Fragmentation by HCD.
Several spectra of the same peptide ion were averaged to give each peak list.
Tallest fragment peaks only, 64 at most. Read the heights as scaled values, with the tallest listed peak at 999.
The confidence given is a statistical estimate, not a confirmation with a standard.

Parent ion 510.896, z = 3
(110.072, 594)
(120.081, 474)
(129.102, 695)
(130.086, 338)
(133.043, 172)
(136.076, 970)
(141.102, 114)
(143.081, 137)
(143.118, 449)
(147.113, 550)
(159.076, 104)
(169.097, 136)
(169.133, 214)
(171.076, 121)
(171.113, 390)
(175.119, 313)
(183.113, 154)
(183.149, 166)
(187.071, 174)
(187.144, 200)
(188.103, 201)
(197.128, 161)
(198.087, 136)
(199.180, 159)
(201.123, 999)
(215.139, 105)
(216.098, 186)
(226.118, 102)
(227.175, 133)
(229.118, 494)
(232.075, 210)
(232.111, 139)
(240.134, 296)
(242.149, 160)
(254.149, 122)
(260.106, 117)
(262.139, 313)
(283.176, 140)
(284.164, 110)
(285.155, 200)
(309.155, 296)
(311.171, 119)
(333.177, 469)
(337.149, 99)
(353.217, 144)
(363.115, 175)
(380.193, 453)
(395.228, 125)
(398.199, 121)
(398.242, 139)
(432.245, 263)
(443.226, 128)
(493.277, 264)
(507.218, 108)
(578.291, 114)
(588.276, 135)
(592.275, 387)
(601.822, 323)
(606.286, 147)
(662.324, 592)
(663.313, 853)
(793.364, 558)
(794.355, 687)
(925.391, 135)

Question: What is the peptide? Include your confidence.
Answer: VAASGGYMMAC[+57.0215]VADK
Confidence: very strong
Runners-up: -

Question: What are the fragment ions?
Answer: 129.102 y1-H2O, 130.086 y1-NH3, 133.043 immonium C(cam), 136.076 immonium Y, 143.118 a2, 147.113 y1, 171.113 b2, 198.087 internal ASG-H2O, 216.098 internal ASG, 242.149 b3, 262.139 y2, 311.171 b4-H2O, 333.177 y3, 363.115 internal MAC[+57.0215], 432.245 y4, 443.226 b6, 578.291 a7, 588.276 b7-H2O, 592.275 y5, 606.286 b7, 663.313 y6, 794.355 y7, 925.391 y8

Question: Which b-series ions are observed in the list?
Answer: b2, b3, b6 and b7.

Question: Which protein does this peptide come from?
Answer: Probable protease SohB (sohB, P0AG14), residues 175 to 189.

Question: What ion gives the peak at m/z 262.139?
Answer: The peak at m/z 262.139 is assigned to y2, which represents the last 2 residues (DK), charge 1+.

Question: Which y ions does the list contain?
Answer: y1, y2, y3, y4, y5, y6, y7 and y8.